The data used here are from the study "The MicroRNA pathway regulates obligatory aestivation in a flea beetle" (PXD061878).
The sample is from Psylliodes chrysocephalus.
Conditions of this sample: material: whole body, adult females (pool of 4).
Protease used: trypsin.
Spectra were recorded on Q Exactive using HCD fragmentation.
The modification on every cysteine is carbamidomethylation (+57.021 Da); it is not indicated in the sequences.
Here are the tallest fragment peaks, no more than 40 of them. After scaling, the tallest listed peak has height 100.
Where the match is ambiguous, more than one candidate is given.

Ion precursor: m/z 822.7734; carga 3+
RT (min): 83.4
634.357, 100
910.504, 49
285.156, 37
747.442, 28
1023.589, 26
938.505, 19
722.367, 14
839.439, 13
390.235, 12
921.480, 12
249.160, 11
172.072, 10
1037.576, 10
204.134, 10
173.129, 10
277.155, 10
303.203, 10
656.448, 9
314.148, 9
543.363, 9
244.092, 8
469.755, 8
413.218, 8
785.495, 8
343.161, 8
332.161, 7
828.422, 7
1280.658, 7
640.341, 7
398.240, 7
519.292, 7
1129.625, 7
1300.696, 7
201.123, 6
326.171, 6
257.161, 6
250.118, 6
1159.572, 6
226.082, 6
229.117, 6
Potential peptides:
1. NGILNQAQVVENYLYIPFSVGK (confident, 99%)
PTMs: none
Formula: C114H176N28O33
Theoretical neutral mass: 2465.2955 Da
Share of listed intensity explained: 82%
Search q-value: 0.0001
Protein: Apolipophorin (PSYICH_LOCUS3168, A0A9P0CET2)
Location: 225-246
Organism: Psylliodes chrysocephalus
Order taken from the database: N1-G2, N5-Q6, A7-Q8, P17-F18, G21-K22
Fragment annotation: y6 = 634.357 | y8 = 910.504 | b3 = 285.156 | y7 = 747.442 | y9 = 1023.589 | b9 = 938.505 | b8 = 839.439 | y4 = 390.235 | b9-NH3 = 921.480 | YL-CO internal = 249.160 | b2 = 172.072 | b10 = 1037.576 | y2 = 204.134 | YL internal = 277.155 | y3 = 303.203 | NQA internal = 314.148 | EN internal = 244.092 | VEN internal = 343.161 | PFS internal = 332.161 | b12 = 1280.658 | b6 = 640.341 | b4 = 398.240 | y5-H2O = 519.292 | y11 = 1300.696 | VE-CO internal = 201.123 | a3 = 257.161 | EN-H2O internal = 226.082 | VE internal = 229.117